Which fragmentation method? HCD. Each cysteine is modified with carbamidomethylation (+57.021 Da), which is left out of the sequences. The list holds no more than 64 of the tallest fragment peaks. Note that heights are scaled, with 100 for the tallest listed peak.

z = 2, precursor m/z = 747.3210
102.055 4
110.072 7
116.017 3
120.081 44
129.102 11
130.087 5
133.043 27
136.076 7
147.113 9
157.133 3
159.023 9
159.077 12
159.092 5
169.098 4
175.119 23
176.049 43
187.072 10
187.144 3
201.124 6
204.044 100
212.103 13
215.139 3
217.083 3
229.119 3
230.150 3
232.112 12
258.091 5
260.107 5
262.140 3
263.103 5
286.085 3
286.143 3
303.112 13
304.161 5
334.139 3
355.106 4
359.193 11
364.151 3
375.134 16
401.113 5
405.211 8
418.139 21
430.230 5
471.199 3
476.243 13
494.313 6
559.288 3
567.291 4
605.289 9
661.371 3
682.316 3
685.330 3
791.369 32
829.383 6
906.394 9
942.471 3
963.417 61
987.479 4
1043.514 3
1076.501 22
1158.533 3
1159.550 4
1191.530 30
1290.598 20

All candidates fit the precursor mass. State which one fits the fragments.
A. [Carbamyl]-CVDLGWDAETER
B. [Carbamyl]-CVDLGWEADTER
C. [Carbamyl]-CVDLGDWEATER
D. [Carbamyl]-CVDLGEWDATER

Best fit: C

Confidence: 0.99
Peak assignments: b1 204.044, y8 963.417, a1 176.049, y6 791.369, y10 1191.530, imm. C(cam) 133.043, y1 175.119, y9 1076.501, b3 418.139, y11 1290.598, b2 303.112, y4 476.243, y7 906.394, y5 605.289, y3 405.211, internal DL-CO 201.124, imm. W 159.092, y2 304.161, imm. E 102.055, internal DL 229.119, internal DLG 286.143